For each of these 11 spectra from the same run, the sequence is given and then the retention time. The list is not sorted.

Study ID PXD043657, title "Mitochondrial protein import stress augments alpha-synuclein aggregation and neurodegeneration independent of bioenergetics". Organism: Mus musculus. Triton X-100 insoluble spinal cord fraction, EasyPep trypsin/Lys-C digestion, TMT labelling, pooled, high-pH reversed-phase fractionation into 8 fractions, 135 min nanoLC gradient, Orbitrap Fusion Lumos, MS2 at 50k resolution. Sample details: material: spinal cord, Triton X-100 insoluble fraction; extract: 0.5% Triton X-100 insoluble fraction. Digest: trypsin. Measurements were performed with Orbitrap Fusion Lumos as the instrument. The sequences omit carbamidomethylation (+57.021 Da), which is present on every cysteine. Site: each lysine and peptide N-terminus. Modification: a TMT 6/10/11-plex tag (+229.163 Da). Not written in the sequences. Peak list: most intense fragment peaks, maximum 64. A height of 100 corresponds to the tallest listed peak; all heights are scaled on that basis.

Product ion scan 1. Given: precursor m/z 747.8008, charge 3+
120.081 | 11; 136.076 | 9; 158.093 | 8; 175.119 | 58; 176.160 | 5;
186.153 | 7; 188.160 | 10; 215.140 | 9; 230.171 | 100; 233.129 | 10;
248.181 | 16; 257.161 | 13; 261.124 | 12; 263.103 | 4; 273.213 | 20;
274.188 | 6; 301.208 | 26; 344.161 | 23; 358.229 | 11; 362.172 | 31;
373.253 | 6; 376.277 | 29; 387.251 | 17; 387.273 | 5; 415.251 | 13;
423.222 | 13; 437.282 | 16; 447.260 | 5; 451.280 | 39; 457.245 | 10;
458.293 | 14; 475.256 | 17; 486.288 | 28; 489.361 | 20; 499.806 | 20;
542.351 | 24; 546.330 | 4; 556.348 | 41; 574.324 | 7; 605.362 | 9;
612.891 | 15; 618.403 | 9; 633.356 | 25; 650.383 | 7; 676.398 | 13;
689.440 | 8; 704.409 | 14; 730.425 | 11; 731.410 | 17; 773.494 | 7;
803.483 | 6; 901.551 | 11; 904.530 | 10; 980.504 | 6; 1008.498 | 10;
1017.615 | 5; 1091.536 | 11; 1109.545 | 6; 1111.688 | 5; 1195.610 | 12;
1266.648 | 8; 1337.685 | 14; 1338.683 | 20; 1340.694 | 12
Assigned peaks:
mz,ion
376.277,y1
489.361,y2
618.403,y3
689.440,y4
803.483,y5
904.530,y6
1017.615,y7
773.494,b3
387.251,b3²⁺
901.551,b4
451.280,b4²⁺
499.806,b5²⁺
1111.688,b6
556.348,b6²⁺
612.891,b7²⁺
230.171,tag ion
Top candidate: KGEQPLLLTNAELK, probability 99%
Another precursor seems to contribute: AGGAFDPYTLVR, charge 2, m/z 748.41; its peaks: y1 175.119, y2 274.188, b2 358.229, y3 387.273, b3 415.251, b4 486.288, b5 633.356, b8 1008.498, b9 1109.545, y11 1195.610
Eluted at 96.2 min

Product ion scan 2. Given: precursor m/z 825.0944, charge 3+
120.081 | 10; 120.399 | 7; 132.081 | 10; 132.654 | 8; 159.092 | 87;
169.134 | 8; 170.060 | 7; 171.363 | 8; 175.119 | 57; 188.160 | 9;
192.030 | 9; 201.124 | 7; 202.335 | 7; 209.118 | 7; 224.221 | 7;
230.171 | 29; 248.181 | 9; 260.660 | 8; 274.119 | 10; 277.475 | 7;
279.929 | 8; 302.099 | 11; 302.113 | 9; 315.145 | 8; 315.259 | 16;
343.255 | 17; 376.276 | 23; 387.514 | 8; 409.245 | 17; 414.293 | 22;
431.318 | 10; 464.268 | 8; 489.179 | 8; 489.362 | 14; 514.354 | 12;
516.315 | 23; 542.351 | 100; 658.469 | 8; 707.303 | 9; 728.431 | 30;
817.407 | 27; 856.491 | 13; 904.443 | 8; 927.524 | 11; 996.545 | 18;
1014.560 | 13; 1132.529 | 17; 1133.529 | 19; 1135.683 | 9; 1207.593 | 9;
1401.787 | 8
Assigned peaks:
mz,ion
175.119,y1
516.315,y4
817.407,y7
1132.529,y9
343.255,b1
414.293,b2
542.351,b3
728.431,b4
856.491,b5
927.524,b6
1014.560,b7
996.545,b7-H2O
315.259,a1
514.354,a3
274.119,internal DW-CO
302.099,internal GED
302.113,internal DW
315.145,internal QW
159.092,W immonium
230.171,tag ion
1133.529,y9 iso1
Top candidate: IAQWQASVLDWEGEDILDR, probability 99%
Eluted at 127.1 min

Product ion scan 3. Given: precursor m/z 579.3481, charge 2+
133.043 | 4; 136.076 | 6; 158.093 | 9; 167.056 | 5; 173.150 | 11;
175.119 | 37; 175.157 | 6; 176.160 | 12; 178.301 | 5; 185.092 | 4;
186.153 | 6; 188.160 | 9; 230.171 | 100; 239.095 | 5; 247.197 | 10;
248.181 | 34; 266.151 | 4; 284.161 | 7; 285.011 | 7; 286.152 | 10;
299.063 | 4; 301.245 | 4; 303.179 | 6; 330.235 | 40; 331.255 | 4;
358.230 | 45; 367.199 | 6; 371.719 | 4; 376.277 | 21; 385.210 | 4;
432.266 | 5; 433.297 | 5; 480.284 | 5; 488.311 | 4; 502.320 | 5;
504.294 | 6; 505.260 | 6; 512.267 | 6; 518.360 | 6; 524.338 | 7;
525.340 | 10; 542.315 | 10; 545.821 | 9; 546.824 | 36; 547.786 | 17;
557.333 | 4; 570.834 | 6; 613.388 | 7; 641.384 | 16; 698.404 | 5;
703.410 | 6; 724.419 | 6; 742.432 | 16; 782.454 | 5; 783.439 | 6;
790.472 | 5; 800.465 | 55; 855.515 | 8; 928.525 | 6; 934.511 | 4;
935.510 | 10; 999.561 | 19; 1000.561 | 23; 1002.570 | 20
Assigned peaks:
mz,ion
175.119,y1
303.179,y2
703.410,y6
800.465,y7
358.230,b1
542.315,b3
641.384,b4
742.432,b5
855.515,b6
158.093,y1-NH3
286.152,y2-NH3
782.454,y7-H2O
783.439,y7-NH3
724.419,b5-H2O
330.235,a1
613.388,a4
570.834,precursor-NH3²⁺
266.151,internal PSV-H2O
284.161,internal PSV
385.210,internal PSVT
230.171,tag ion
Top candidate: QPSVTLQR, probability 99%
Eluted at 44.0 min

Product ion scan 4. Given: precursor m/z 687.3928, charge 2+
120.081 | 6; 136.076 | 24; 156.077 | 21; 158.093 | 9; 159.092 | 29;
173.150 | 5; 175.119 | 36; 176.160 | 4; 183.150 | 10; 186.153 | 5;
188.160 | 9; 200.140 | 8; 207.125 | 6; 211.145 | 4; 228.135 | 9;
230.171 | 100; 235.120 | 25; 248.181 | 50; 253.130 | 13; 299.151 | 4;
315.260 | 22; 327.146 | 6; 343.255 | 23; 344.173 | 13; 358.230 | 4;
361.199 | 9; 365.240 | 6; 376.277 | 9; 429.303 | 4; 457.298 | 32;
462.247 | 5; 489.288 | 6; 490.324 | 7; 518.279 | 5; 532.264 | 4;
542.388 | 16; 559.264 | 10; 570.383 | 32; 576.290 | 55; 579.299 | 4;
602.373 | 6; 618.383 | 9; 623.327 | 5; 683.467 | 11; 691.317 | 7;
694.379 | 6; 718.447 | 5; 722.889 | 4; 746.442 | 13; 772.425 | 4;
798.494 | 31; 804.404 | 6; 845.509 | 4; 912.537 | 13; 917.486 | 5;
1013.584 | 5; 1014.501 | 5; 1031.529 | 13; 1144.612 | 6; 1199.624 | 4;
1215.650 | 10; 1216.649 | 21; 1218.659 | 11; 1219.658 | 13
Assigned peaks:
mz,ion
175.119,y1
361.199,y2
462.247,y3
576.290,y4
691.317,y5
804.404,y6
917.486,y7
1031.529,y8
343.255,b1
457.298,b2
570.383,b3
683.467,b4
798.494,b5
912.537,b6
1013.584,b7
158.093,y1-NH3
344.173,y2-NH3
559.264,y4-NH3
1014.501,y8-NH3
315.260,a1
429.303,a2
542.388,a3
200.140,internal NI-CO
228.135,internal NI
159.092,W immonium
230.171,tag ion
Top candidate: INIIDNTWR, probability 99%
Eluted at 88.8 min

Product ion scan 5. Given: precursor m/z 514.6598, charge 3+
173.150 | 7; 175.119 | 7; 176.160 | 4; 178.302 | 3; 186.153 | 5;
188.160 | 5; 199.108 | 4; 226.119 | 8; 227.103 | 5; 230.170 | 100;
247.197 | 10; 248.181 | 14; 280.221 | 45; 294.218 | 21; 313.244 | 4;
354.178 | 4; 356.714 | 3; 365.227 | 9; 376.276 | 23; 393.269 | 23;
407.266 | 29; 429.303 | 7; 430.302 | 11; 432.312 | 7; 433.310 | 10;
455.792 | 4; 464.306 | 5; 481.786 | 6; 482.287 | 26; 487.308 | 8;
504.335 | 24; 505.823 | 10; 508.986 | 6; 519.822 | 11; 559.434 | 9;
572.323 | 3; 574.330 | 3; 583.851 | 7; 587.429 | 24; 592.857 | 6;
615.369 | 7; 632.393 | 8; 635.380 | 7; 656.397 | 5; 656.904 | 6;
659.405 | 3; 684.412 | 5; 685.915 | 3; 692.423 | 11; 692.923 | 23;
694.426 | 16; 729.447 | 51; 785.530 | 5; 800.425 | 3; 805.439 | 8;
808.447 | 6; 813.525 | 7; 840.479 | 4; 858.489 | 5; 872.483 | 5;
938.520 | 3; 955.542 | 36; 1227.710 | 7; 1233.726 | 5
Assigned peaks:
mz,ion
376.276,y1
504.335,y2
632.393,y3
729.447,y4
365.227,y4²⁺
858.489,y5
955.542,y6
587.429,b1
294.218,b1²⁺
813.525,b3
407.266,b3²⁺
455.792,b4²⁺
519.822,b5²⁺
583.851,b6²⁺
487.308,y2-NH3
615.369,y3-NH3
356.714,y4-NH3²⁺
840.479,y5-H2O
938.520,y6-NH3
559.434,a1
785.530,a3
508.986,precursor-NH3³⁺
199.108,internal PE-CO
226.119,internal PQ
227.103,internal PE
354.178,internal PQQ
230.170,tag ion
Top candidate: KPEPQQK, probability 99%
Eluted at 36.0 min

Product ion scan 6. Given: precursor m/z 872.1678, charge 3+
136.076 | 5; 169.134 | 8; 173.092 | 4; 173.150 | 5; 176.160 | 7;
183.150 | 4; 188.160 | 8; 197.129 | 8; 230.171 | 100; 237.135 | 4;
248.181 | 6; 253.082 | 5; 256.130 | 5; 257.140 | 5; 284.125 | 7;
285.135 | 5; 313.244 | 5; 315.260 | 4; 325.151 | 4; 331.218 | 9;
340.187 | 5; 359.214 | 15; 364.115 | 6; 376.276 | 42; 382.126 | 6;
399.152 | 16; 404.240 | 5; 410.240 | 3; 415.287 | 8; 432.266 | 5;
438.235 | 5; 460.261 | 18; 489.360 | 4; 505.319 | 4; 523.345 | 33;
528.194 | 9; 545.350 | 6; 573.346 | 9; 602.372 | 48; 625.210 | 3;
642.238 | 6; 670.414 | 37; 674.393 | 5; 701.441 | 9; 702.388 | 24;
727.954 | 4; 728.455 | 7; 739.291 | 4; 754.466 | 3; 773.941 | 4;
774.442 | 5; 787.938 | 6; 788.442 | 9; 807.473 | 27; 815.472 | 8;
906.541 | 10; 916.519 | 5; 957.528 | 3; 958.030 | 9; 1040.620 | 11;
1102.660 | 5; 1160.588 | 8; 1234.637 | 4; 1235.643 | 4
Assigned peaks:
mz,ion
376.276,y1
505.319,y2
602.372,y3
701.441,y4
1040.620,y7
727.954,y9²⁺
359.214,b1
460.261,b2
573.346,b3
702.388,b4
815.472,b5
916.519,b6
1160.588,b8
787.938,b10²⁺
957.528,b13²⁺
331.218,a1
432.266,a2
545.350,a3
674.393,a4
340.187,internal PLE
230.171,tag ion
728.455,y9²⁺ iso1
788.442,b10²⁺ iso1
Top candidate: ETIELTEDGKPLEVPEK, probability 99%
Eluted at 96.2 min

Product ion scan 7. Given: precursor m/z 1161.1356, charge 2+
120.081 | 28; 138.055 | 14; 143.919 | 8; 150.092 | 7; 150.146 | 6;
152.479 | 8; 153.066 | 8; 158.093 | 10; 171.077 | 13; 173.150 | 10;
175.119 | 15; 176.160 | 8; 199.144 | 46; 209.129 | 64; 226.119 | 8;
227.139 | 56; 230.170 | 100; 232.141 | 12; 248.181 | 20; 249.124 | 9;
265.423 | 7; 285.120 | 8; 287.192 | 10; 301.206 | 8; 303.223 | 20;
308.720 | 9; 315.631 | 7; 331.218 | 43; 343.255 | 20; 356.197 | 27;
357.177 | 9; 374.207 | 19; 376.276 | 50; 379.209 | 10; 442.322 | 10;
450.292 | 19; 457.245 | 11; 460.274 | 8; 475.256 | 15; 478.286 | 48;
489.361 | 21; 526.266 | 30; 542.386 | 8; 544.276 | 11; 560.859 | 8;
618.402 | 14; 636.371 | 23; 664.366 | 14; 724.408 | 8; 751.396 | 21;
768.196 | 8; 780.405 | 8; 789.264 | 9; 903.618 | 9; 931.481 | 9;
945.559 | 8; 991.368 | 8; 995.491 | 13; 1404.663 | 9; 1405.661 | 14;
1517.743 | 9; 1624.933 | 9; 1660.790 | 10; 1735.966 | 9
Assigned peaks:
mz,ion
376.276,y1
489.361,y2
618.402,y3
945.559,y6
331.218,b1
478.286,b2
664.366,b3
751.396,b4
460.274,b2-H2O
931.481,b6-H2O
303.223,a1
450.292,a2
636.371,a3
357.177,internal QLD
120.081,F immonium
230.170,tag ion
Top candidate: TFWSPTAQLDAQQEIK, probability 99%
Eluted at 106.6 min

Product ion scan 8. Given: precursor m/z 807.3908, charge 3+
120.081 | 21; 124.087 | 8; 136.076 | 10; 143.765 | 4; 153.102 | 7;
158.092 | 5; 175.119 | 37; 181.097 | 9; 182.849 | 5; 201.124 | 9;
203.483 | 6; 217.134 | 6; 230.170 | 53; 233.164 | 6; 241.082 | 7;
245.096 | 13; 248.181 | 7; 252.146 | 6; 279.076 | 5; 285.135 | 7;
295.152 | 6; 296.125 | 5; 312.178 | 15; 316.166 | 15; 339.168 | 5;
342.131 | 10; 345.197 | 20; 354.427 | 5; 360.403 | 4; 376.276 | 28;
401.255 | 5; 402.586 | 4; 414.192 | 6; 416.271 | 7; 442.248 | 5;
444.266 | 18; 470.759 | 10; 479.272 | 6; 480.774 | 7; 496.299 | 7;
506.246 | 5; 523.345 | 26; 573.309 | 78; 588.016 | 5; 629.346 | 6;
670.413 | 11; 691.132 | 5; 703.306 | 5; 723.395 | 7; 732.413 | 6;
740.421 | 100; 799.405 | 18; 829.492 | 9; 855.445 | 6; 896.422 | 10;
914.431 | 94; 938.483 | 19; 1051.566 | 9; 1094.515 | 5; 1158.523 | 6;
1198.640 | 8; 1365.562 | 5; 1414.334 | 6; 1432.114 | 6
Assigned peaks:
mz,ion
175.119,y1
312.178,y2
496.299,y4
740.421,y6
855.445,y7
345.197,b1
444.266,b2
573.309,b3
799.405,b5
914.431,b6
1158.523,b8
158.092,y1-NH3
295.152,y2-NH3
479.272,y4-NH3
723.395,y6-NH3
938.483,y8-CH4SO
1051.566,y9-CH4SO
1198.640,y10-CH4SO
896.422,b6-H2O
1094.515,b8-CH4SO
416.271,a2
245.096,internal PM[+15.9949]
316.166,internal PFA
342.131,internal PED
120.081,F immonium
230.170,tag ion
Top candidate: DVEPEDPM[+15.9949]FLM[+15.9949]DPFAIHR, probability 99%
Eluted at 105.7 min

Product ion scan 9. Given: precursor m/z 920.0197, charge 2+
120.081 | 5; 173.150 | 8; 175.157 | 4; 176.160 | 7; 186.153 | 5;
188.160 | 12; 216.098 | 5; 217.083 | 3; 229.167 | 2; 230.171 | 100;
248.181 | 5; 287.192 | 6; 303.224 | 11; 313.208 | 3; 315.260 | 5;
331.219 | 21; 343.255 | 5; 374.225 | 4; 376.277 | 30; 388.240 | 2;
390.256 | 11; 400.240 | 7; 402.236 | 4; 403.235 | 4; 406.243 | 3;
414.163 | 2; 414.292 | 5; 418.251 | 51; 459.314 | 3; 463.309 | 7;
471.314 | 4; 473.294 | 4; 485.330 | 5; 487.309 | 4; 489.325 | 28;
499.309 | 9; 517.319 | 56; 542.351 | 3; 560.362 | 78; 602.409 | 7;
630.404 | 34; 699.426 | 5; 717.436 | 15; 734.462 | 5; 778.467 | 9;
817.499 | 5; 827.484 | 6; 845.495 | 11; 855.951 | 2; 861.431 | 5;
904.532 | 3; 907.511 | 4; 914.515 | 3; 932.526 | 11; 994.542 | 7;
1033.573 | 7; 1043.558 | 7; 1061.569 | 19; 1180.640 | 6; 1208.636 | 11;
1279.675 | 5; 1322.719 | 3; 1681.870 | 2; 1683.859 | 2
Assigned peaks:
mz,ion
376.277,y1
463.309,y2
560.362,y3
778.467,y5
907.511,y6
994.542,y7
1322.719,y10
331.219,b1
418.251,b2
517.319,b3
630.404,b4
717.436,b5
845.495,b6
932.526,b7
1061.569,b8
1208.636,b9
1279.675,b10
542.351,y3-H2O
400.240,b2-H2O
499.309,b3-H2O
699.426,b5-H2O
827.484,b6-H2O
914.515,b7-H2O
1043.558,b8-H2O
303.224,a1
390.256,a2
489.325,a3
602.409,a4
817.499,a6
904.532,a7
1033.573,a8
1180.640,a9
216.098,internal SQ
217.083,internal SE
120.081,F immonium
230.171,tag ion
Top candidate: TSVISQSEFAPSK, probability 99%
Eluted at 84.2 min

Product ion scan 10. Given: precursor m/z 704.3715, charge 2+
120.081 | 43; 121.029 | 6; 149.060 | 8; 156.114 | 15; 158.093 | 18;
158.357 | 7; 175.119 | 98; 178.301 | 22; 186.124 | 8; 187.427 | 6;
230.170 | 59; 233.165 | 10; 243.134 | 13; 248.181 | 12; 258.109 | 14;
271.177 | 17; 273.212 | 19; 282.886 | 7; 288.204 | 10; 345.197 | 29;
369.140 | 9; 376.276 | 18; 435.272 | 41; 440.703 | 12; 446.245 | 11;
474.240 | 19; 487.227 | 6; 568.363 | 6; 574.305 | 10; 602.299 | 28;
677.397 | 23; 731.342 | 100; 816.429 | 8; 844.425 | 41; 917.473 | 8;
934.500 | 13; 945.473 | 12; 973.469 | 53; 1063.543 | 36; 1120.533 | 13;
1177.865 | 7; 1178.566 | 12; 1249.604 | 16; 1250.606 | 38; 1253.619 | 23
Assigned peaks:
mz,ion
175.119,y1
288.204,y2
435.272,y3
677.397,y5
934.500,y7
1063.543,y8
345.197,b1
474.240,b2
602.299,b3
731.342,b4
844.425,b5
973.469,b6
1120.533,b7
158.093,y1-NH3
271.177,y2-NH3
917.473,y7-NH3
446.245,a2
574.305,a3
816.429,a5
945.473,a6
243.134,internal EI
258.109,internal EQ
120.081,F immonium
230.170,tag ion
Top candidate: DEQEIEFLR, probability 99%
Eluted at 88.9 min

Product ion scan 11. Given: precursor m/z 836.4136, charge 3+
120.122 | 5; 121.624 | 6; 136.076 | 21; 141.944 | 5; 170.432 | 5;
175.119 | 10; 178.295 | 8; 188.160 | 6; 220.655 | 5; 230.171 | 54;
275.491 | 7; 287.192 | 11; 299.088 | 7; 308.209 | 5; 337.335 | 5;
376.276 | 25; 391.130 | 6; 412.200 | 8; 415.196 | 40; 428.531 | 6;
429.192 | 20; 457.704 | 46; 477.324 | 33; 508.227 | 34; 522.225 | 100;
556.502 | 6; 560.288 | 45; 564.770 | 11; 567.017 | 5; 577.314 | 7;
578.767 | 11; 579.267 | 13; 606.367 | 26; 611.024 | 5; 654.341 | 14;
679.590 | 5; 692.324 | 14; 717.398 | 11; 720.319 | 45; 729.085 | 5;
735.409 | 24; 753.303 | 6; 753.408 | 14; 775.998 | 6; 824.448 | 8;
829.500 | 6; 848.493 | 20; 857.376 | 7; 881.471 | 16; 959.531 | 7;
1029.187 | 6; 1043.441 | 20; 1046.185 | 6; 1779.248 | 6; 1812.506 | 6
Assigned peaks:
mz,ion
376.276,y1
477.324,y2
606.367,y3
735.409,y4
848.493,y5
560.288,b3
720.319,b4
857.376,b5
429.192,b5²⁺
457.704,b6²⁺
1043.441,b7
522.225,b7²⁺
578.767,b8²⁺
717.398,y4-H2O
959.531,y6-NH3
692.324,a4
391.130,internal M[+15.9949]DQ
230.171,tag ion
579.267,b8²⁺ iso1
Top candidate: QSDCHGEIIM[+15.9949]DQLEETK, probability 99%
Eluted at 80.0 min